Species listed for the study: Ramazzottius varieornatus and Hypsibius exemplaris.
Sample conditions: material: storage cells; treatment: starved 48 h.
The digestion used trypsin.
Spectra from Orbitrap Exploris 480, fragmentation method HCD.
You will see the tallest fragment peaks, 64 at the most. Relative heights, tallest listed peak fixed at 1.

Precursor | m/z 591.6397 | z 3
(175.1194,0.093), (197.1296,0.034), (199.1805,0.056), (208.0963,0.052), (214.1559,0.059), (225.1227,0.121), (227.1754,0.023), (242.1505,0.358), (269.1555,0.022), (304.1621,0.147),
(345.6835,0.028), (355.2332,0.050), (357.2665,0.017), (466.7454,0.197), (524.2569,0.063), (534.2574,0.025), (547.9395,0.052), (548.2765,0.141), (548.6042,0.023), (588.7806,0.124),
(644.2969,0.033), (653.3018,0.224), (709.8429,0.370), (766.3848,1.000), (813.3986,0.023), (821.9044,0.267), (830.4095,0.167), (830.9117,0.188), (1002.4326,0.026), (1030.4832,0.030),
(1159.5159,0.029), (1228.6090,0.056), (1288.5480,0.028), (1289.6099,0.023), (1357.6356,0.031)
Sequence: IQLLEEDLERTEER
Confidence: 99%
Also possible: -
Monoisotopic mass: 1771.8952 Da | Bonds covered: 11 of 13 | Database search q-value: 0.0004 | Precursor neutral mass: 1771.897 Da
Explained peaks: 175.1194 [y(1)] | 199.1805 [internal-LL-CO] | 214.1559 [a(2)] | 225.1227 [b(2)-NH3] | 227.1754 [internal-LL] | 242.1505 [b(2)] | 304.1621 [y(2)] | 345.6835 [y(5)++] | 355.2332 [b(3)] | 466.7454 [y(7)++] | 524.2569 [y(8)++] | 534.2574 [y(4)] | 588.7806 [y(9)++] | 644.2969 [y(10)-H2O++] | 653.3018 [y(10)++] | 709.8429 [y(11)++] | 766.3848 [y(12)++] | 821.9044 [y(13)-NH3++] | 830.4095 [y(13)++] | 830.9117 [y(13)++ iso1] | 1030.4832 [y(8)-NH3] | 1159.5159 [y(9)-NH3]